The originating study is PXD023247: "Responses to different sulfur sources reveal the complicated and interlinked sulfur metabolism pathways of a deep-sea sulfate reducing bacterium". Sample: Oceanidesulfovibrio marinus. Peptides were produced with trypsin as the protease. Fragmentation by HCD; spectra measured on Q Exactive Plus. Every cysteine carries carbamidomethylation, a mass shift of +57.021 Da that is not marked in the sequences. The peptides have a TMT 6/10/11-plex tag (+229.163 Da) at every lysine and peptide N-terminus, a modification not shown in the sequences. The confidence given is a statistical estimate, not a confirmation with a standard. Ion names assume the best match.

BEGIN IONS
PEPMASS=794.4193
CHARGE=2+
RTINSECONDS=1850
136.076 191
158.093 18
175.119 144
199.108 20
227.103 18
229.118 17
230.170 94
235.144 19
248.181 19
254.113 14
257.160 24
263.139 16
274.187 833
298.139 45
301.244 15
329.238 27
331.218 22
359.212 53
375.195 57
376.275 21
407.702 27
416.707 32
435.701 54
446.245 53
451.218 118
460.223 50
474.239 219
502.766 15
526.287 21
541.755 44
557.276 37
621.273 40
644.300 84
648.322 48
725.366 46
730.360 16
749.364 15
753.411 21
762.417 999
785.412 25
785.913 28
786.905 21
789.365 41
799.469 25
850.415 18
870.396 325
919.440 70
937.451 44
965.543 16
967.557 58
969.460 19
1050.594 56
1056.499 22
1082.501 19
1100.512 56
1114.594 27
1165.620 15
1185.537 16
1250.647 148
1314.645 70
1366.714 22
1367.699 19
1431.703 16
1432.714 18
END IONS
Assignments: 175.119 -> y1 +R, 274.187 -> y2 +V, 799.469 -> y7, 967.557 -> y9 +PA, 1114.594 -> y10 +M[+15.9949], 359.212 -> b1 +E, 474.239 -> b2 +D, 621.273 -> b3 +M[+15.9949], 789.365 -> b5 +PA, 1314.645 -> b10, 158.093 -> y1-NH3, 257.160 -> y2-NH3, 1050.594 -> y10-CH4SO, 1165.620 -> y11-CH4SO, 557.276 -> b3-CH4SO, 725.366 -> b5-CH4SO, 969.460 -> b7-H2O, 1250.647 -> b10-CH4SO, 331.218 -> a1, 446.245 -> a2, 762.417 -> parent-CH4SO++, 785.412 -> parent-H2O++, 526.287 -> PTVLD internal, 230.170 -> tag ion, 785.913 -> parent-H2O++ M+1
Peptide matches:
* EDM[+15.9949]PAPTVLDVR	99%
Formula: C65[13C]4H115N16[15N]O23S
Matched intensity: 65%
Protein: DNA ligase (ligA, A0ABX6ND56)
Protein's organism: Oceanidesulfovibrio marinus
Order taken from the database: P4-A5, P6-D10
Another precursor seems to contribute: M[+15.9949]DGVTTSYVESVPEGPDAER, 3+, precursor 795.38. Ions: 644.300 -> y6, 648.322 -> b4, 850.415 -> b6, 870.396 -> y8, 937.451 -> b7, 1056.499 -> y10, 1100.512 -> b8, 1185.537 -> y11